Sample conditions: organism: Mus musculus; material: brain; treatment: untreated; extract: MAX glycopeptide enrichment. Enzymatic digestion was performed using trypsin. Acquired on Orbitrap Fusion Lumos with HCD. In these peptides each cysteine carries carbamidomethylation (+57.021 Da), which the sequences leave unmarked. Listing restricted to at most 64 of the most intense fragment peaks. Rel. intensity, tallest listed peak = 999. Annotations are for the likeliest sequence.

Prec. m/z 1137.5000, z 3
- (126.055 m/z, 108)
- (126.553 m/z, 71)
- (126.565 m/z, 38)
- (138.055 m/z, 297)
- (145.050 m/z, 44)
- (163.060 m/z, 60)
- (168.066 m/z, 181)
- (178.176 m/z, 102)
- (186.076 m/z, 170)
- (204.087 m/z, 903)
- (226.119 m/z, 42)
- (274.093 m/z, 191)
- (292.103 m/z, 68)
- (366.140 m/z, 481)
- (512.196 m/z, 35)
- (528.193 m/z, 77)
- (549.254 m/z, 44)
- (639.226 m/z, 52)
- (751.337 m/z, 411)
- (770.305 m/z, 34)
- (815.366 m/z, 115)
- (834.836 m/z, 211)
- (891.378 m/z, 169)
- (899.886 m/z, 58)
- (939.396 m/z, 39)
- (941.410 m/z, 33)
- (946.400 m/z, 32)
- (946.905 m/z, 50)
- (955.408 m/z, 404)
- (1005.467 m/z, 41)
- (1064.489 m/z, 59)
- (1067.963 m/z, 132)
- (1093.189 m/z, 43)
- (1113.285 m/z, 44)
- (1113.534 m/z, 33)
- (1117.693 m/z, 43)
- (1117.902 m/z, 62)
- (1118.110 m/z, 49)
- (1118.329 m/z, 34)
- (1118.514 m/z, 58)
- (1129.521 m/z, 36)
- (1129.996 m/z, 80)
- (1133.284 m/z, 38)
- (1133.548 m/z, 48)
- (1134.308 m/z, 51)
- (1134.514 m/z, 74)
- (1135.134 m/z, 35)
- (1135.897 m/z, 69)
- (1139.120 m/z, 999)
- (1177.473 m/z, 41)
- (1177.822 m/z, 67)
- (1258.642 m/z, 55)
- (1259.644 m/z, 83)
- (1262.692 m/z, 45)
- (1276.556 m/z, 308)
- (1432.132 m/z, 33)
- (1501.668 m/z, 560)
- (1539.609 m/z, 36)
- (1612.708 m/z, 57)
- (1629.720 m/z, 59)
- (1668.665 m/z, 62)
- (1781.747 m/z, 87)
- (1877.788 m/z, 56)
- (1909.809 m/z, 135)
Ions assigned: 549.25 (y5), 1276.56 (y12), 1501.67 (y14 +PQ), 751.34 (y14^2+), 1629.72 (y15 +Q), 815.37 (y15^2+), 1539.61 (b14), 1668.67 (b15 +E), 834.84 (b15^2+), 1781.75 (b16 +I), 891.38 (b16^2+), 1909.81 (b17 +Q), 955.41 (b17^2+), 1067.96 (b19^2+ +PQ), 1612.71 (y15-17), 946.40 (b17-18^2+), 528.19 (int PDGEE), 946.91 (b17-18^2+ M+1)
Candidate: LQGEHSQN[+0.9840]GEEEEAEIQPQPDGEESISDAEK
Probability: 40%
Runners-up: LQ[+0.9840]GEHSQNGEEEEAEIQPQPDGEESISDAEK [5%]; anything else [55%]
The fragments leave the site open.